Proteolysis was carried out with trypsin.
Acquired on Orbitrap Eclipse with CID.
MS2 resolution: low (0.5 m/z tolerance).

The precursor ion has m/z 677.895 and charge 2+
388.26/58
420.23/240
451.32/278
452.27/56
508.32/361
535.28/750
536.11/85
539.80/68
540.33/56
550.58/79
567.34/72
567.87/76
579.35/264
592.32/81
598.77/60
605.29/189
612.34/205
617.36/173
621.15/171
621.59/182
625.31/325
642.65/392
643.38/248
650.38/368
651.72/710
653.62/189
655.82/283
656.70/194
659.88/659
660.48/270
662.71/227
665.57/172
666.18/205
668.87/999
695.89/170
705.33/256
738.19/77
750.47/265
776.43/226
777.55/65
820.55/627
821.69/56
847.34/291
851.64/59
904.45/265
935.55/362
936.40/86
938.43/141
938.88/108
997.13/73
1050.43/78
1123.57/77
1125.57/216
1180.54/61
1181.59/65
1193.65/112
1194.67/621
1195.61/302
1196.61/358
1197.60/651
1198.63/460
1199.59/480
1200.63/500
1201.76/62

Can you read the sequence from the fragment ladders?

A precursor at m/z 677.895 with charge 2+ means a neutral mass of 1353.775 Da.

The y ladder begins at 19.018 (water plus a proton) and is read from the C-terminus:
y1 451.32: +432.30 = K(+304.21)
y2 508.32: +57.00 = G
y3 579.35: +71.03 = A
y4 650.38: +71.03 = A
y6 820.55: +170.17 = a gap that fits A + V, or G + L/I (order open)
y7 935.55: +115.00 = D
Subtracting the last y ion from MH+: 419.23 = D with the terminal +304.21

From a start of one proton (1.007), the b ions read from the N-terminal end:
b1 420.23: +419.22 = D with the terminal +304.21
b2 535.28: +115.05 = D
b3 592.32: +57.04 = G
b4 705.33: +113.01 = L/I
b5 776.43: +71.10 = A
b6 847.34: +70.91 = A
b7 904.45: +57.11 = G
Remaining mass between the last b ion and MH+ - H2O: 432.32 = K(+304.21)

Answer: the peptide is [+304.2071]-DDGLAAGK[+304.2071], with calculated mass 1353.775 Da. The ladders do not distinguish L from I.

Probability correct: 99%
Labelled peaks: 451.32 y1; 508.32 y2; 579.35 y3; 650.38 y4; 820.55 y6; 935.55 y7; 420.23 b1; 535.28 b2; 592.32 b3; 705.33 b4; 776.43 b5; 847.34 b6; 904.45 b7; 668.87 precursor-H2O++; 452.27 y1 isotope; 536.11 b2 isotope; 777.55 b5 isotope; 821.69 y6 isotope; 936.40 y7 isotope